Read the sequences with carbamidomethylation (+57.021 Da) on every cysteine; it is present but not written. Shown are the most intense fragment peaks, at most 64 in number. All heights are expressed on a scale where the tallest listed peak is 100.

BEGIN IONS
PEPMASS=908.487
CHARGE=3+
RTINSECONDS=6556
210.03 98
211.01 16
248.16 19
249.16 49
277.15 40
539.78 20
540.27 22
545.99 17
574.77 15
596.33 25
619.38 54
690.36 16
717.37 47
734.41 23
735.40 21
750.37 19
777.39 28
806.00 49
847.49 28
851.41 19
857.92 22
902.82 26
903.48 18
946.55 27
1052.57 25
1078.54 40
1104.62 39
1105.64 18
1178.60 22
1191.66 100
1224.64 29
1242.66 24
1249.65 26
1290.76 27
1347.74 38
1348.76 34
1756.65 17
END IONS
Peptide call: YLSEKETVQVAQGVSGTVLDKGSVTK
Chance of being right: 0.99
PTMs: none; Chemical formula: C118H199N31O42; Calculated monoisotopic mass: 2722.4389 Da; Explained intensity: 55%; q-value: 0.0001; Stretches of unproven order: Y1-L2, S3-E6, V8-Q9, V10-Q12, G16-T17, K21-V24, T25-K26
Fragment matches:
ion	m/z
y12	1191.66
y6	619.38
a2	249.16
b13++	717.37
b9	1078.54
b2	277.15
y11	1104.62
y14	1347.74
y8	847.49
y9	946.55
precursor-NH3+++	902.82
y12++	596.33
y7	734.41
b9++ iso1	540.27
b9++	539.78
b7	851.41
b6	750.37
y2	248.16

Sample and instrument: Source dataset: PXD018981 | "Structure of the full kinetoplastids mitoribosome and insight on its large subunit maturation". Organisms in this study: Leishmania tarentolae and Trypanosoma cruzi cruzi. Digestion protease: trypsin. These spectra were measured on Q Exactive.